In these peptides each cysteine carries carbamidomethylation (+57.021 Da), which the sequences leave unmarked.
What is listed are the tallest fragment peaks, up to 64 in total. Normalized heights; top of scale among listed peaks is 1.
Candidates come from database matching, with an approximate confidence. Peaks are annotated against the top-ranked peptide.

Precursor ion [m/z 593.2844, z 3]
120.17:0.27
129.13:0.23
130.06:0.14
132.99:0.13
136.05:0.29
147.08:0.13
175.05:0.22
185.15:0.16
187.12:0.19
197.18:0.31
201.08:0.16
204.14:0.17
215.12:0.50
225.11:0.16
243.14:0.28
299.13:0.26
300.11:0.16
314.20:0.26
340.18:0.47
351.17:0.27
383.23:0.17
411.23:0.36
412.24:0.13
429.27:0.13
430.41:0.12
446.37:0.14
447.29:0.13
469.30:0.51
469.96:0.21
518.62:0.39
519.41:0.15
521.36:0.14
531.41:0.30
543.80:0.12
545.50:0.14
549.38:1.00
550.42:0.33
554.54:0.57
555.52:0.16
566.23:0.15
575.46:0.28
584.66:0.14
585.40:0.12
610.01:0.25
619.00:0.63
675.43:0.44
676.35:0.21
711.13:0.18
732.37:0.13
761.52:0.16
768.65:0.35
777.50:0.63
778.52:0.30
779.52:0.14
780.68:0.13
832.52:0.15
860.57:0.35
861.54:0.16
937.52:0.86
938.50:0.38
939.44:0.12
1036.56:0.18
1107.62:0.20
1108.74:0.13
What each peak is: 175.05 = y1, 777.50 = y8, 937.52 = y9, 469.30 = y9^2, 1036.56 = y10, 1107.62 = y11, 554.54 = y11^2, 619.00 = y12^2, 675.43 = y13^2, 711.13 = y14^2, 768.65 = y15^2, 243.14 = b2, 429.27 = b4, 411.23 = b4-H2O, 215.12 = a2, 518.62 = y5 or y10^2, 412.24 = b4-H2O+i, 778.52 = y8+i, 938.50 = y9+i, 1108.74 = y11+i
Proposed sequence: ELDALEAVCGSDASGKR 99%
Mods: only the fixed ones | Elemental formula: C71H120N22O29S | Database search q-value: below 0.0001 | Source protein: Integral membrane protein, putative (TGME49_310870, A0A125YMH5) | Position in protein: 59-75 | Measured neutral mass: 1776.831 Da | Order taken from the database: E1-L2, G10-K16

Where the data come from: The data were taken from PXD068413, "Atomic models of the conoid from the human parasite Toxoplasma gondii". The biological source of the sample is Toxoplasma gondii. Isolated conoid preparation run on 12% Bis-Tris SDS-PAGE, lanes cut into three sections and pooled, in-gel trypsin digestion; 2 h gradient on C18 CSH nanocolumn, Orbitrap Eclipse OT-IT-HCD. The peptides come from proteins digested with trypsin. Measurements were performed with Orbitrap Eclipse as the instrument. Fragment tolerance: 0.5 m/z.